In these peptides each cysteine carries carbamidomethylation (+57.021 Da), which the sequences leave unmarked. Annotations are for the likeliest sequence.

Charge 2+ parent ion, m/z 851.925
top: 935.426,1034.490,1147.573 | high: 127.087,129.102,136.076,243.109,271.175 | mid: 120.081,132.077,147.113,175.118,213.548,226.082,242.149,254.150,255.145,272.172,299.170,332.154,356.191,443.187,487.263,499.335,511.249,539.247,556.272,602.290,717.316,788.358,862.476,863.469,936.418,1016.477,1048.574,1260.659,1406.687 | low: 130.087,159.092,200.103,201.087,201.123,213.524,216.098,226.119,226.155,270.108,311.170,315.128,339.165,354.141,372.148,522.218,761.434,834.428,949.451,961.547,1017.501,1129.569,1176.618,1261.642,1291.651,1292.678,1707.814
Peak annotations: 120.081 immonium F; 175.118 y(1); 201.087 b(2); 216.098 internal TN; 242.149 internal QL; 243.109 internal NQ; 255.145 y(2)-NH3; 272.172 y(2); 315.128 b(3); 354.141 internal ENQ-H2O; 356.191 internal NQL; 372.148 internal ENQ; 443.187 b(4); 487.263 y(4); 539.247 b(5)-NH3; 556.272 b(5); 602.290 y(5); 717.316 y(6); 788.358 y(7); 935.426 y(8); 1016.477 y(9)-H2O; 1034.490 y(9); 1129.569 y(10)-H2O; 1147.573 y(10); 1260.659 y(11)
Best hit: AENQLIVFADDTNPR (99%)
Modified residues: none; Formula: C73H115N21O26; Calculated monoisotopic mass: 1701.8322 Da; Cleavages seen: 12 of 14; From protein: Splicing factor 3B subunit 3 (DPMN_172961, A0A9D4IF30); Organism: Dreissena polymorpha; Observed mass: 1701.835 Da; Residues the ladder does not order: A1-E2, T12-N13

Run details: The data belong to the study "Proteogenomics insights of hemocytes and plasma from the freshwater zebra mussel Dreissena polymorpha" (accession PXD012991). The sample analysed here came from Dreissena polymorpha. The enzyme used for digestion was trypsin. For these measurements the instrument was Q Exactive.